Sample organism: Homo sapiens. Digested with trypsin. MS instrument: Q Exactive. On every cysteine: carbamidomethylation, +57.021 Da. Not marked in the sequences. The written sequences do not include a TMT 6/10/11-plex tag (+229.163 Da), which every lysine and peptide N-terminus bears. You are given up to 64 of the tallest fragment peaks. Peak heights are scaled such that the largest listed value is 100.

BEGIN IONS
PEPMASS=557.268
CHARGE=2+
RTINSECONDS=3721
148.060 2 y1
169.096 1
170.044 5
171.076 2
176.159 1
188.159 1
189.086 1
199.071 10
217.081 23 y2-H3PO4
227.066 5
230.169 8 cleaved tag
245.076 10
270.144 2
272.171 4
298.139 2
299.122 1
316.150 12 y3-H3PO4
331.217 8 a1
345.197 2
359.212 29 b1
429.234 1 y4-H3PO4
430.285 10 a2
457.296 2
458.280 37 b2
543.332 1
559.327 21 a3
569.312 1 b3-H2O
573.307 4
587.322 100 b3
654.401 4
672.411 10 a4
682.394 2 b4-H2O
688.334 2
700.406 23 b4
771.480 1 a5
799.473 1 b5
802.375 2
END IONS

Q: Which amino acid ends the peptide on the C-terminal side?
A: E, that is, glutamate.

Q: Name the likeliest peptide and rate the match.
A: EVELVS[Phospho]E [high]